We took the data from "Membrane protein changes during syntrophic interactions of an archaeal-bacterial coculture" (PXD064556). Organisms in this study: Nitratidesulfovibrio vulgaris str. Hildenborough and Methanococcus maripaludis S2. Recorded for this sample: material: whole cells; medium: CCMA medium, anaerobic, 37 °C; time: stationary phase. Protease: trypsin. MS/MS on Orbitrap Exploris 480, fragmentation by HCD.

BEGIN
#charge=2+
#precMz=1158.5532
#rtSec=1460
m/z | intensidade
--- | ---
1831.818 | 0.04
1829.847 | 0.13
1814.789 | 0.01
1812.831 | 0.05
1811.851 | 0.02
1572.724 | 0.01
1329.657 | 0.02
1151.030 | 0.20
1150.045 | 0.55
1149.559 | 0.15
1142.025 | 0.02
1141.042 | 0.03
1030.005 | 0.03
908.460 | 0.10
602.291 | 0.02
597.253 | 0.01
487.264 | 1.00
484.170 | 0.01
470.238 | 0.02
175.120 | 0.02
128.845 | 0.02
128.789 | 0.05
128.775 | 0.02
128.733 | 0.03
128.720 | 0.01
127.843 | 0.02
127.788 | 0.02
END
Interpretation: QEGADLIVMGANTREEDPGASR, probability 0.60
Labelled peaks: 175.120 = y1, 470.238 = y5-NH3, 484.170 = b5-NH3, 487.264 = y5, 597.253 = b6-NH3, 602.291 = y6, 908.460 = y17++, 1030.005 = y20++, 1149.559 = parent-H2O++, 1150.045 = parent-NH3++, 1572.724 = y15-NH3, 1811.851 = b17-H2O, 1812.831 = b17-NH3, 1829.847 = b17